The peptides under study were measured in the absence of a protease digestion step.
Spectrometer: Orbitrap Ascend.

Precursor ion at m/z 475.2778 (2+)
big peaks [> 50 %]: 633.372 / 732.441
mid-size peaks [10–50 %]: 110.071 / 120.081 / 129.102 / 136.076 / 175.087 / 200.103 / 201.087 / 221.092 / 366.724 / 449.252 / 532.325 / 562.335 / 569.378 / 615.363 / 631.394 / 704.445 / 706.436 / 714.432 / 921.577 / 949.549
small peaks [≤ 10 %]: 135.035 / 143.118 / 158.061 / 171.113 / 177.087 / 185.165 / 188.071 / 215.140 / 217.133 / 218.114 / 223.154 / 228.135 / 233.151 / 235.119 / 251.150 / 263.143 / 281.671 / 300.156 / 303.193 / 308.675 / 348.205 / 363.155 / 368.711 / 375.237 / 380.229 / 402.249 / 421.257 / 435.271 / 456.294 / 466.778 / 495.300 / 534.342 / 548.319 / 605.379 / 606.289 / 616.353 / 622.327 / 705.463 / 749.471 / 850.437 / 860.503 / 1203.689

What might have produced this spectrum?
TPLHLAVQA
Conf.: 0.99

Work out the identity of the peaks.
{"218.11": "y2+", "449.25": "b4+", "562.34": "b5+", "281.67": "b5++", "633.37": "b6+", "732.44": "b7+", "366.72": "b7++", "860.50": "b8+", "200.10": "y2-H2O+", "201.09": "y2-NH3+", "300.16": "y3-NH3+", "615.36": "b6-H2O+", "714.43": "b7-H2O+", "171.11": "a2+", "421.26": "a4+", "534.34": "a5+", "605.38": "a6+", "704.45": "a7+", "949.55": "p+", "223.15": "internal LH-CO", "228.14": "internal VQ", "251.15": "internal LH", "348.21": "internal PLH", "435.27": "internal LHLA", "532.33": "internal PLHLA", "631.39": "internal PLHLAV", "110.07": "imm(H)"}

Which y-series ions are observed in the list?
y2.

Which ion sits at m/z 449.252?
The signal at m/z 449.252 corresponds to b4+, namely the first 4 residues (TPLH), charge 1+.

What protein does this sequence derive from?
Rabankyrin-5 (ANKFY1, Q9P2R3), residues 908 to 916.

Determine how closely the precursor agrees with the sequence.
Error +1.9 ppm vs. calculated m/z 475.2769.